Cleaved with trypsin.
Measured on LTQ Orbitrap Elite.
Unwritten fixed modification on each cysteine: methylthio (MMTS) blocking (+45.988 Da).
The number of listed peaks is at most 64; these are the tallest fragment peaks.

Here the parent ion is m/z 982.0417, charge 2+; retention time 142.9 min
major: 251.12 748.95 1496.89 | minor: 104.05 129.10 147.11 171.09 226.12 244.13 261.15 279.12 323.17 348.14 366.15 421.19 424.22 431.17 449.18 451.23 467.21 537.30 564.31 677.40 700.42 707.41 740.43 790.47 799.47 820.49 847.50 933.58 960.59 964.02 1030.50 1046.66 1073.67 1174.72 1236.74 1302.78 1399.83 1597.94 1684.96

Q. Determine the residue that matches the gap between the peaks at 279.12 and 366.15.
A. Taking the difference yields 87.03, in agreement with serine (S), residue mass 87.03.

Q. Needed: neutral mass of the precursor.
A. The calculation (m/z − 1.00728) × 2 returns 1962.069 Da.

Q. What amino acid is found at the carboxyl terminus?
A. Lysine, symbol K.

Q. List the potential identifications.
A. MFSTPPQQLILGIIYNK - 0.99

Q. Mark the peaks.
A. Imm-M 104.05, y1-H2O 129.10, y1 147.11, int. PQ 226.12, y2-NH3 244.13, a2 251.12, y2 261.15, b2 279.12, int. PPQ 323.17, b3-H2O 348.14, b3 366.15, y3 424.22, b4-H2O 449.18, int. PPQQ 451.23, y4 537.30, int. PPQQLI 677.40, y12 2+ 700.42, y6 707.41, y13-NH3 2+ 740.43, y13 2+ 748.95, y14-H2O 2+ 790.47, y14 2+ 799.47, y7 820.49, y8 933.58, b9 1030.50, y9 1046.66, y10 1174.72, y11 1302.78, y12 1399.83, y13 1496.89, y14 1597.94, y15 1684.96

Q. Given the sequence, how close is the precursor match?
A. The m/z calculates to 982.0397, so the error is +2.0 ppm.

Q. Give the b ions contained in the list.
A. b2, b3 and b9.

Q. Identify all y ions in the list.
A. y1, y2, y3, y4, y6, y7, y8, y9, y10, y11, y12, y13, y14 and y15.